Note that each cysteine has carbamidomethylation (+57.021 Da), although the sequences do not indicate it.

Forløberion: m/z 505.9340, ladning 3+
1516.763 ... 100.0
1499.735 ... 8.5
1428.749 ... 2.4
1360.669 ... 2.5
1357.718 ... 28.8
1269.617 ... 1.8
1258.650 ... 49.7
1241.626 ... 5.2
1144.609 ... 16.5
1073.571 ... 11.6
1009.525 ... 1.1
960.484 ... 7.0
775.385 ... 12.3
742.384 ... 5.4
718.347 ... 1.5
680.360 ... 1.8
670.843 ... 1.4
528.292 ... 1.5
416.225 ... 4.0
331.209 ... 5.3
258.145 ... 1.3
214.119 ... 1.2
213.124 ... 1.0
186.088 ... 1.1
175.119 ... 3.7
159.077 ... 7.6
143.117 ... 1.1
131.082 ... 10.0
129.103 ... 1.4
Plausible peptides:
  SAVNAIETRQDGVR [99%]
Mods: none; Calculated mass: 1514.7801 Da; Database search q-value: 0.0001; From protein: Ribonuclease E (rne, P21513)
Annotated peaks:
131.082,a2
159.077,b2
175.119,y1
186.088,NA internal
214.119,VN internal
258.145,b3
331.209,y3
416.225,y7^2
670.843,y12-NH3^2
960.484,y8
1073.571,y9
1144.609,y10
1241.626,y11-NH3
1258.650,y11
1357.718,y12
1428.749,y13

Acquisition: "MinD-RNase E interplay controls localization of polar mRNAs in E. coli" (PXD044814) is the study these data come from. Species sampled: Escherichia coli. Recorded for this sample: strain: chi1488 (minicell-producing); material: minicells (cell poles); extract: anti-GFP pull-down of MS2-GFP-bound RNA, on-bead tryptic digest. The peptides come from proteins digested with trypsin. Instrument | Q Exactive Plus. The software merged each recognised isotope cluster into one peak at charge 1.